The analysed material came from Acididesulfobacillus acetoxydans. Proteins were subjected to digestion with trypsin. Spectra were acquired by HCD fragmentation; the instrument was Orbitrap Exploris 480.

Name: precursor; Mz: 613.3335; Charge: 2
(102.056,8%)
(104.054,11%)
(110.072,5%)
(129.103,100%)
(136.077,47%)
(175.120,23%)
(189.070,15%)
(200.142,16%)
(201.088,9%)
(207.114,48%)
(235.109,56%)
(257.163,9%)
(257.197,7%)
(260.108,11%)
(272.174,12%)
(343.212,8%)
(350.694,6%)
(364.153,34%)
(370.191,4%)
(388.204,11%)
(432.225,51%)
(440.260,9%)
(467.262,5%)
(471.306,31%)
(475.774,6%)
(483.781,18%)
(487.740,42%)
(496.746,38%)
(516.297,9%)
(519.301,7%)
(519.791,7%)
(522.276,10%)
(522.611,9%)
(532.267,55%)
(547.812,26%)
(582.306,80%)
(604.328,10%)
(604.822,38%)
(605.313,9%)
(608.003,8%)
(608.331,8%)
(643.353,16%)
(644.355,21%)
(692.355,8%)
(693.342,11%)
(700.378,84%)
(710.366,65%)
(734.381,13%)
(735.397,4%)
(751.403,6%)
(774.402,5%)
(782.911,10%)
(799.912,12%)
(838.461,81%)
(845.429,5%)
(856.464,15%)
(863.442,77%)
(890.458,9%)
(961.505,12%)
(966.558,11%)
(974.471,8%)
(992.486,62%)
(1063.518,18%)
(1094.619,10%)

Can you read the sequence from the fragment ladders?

Taking the precursor at m/z 613.3335 with its charge of 2+, we get a neutral mass of 1224.652 Da.

From a start of water plus a proton (19.018), the y ions read from the C-terminal end:
y1 175.120: +156.102 = R
y(n) 582.306: +407.186 = residues not identified by this step
y(n) 710.366: +128.060 = Q
y(n) 838.461: +128.095 = K
y(n) 966.558: +128.097 = K
y(n) 1094.619: +128.061 = tentatively Q, or A + G, order unknown
Last y ion to MH+: 131.04 = M

b fragments, read from the N-terminus, starting with one proton (1.007):
b2 189.070: +188.063 = tentatively G + M, or S + T, order unknown
b3 260.108: +71.038 = A
b4 388.204: +128.096 = K
b5 516.297: +128.093 = K
b6 644.355: +128.058 = Q

The complement of y 1094.619 lies 57.02 from b 189.070: G

Sequence with mass gaps: MGAKKQ<407.186>R.

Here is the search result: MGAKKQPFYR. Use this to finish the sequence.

PFY accounts for the 407.186 gap (calc. 407.185).
Total: 1224.644 Da calculated, 1224.652 Da from the precursor.

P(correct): 0.99
Peak assignments: 175.120 y1; 582.306 y4; 710.366 y5; 838.461 y6; 966.558 y7; 483.781 y7++; 519.301 y8++; 1094.619 y9; 547.812 y9++; 189.070 b2; 260.108 b3; 388.204 b4; 516.297 b5; 644.355 b6; 693.342 y5-NH3; 370.191 b4-H2O; 604.328 parent-H2O++; 604.822 parent-NH3++; 257.163 int. GAK; 104.054 immonium M; 136.077 immonium Y